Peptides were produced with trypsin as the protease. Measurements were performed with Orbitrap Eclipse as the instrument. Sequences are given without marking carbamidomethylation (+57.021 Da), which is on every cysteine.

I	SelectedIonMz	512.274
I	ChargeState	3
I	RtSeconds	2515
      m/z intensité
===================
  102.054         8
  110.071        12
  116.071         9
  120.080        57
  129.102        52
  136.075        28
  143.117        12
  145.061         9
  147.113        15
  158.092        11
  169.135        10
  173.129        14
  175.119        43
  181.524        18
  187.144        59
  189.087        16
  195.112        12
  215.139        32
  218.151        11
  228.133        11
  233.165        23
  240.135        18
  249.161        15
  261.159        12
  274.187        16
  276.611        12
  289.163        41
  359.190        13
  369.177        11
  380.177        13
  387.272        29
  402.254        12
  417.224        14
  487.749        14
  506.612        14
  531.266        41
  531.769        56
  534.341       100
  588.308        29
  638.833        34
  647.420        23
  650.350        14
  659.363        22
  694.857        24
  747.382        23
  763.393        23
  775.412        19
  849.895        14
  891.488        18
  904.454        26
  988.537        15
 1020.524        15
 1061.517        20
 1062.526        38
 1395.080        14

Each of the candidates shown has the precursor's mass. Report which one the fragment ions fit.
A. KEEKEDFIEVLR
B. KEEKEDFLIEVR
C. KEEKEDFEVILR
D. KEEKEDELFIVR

Candidate D. b and y ions matched to peaks: 5 for A, 5 for B, 4 for C and 8 for D.

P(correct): 0.99
Fragment ions:
- 102.054: imm(E)
- 120.080: imm(F)
- 158.092: y1-NH3
- 175.119: y1
- 240.135: b2-H2O
- 274.187: y2
- 359.190: a3
- 369.177: b3-H2O
- 380.177: b6 2+
- 387.272: y3
- 534.341: y4
- 647.420: y5
- 694.857: y11-H2O 2+
- 891.488: y7
- 1020.524: y8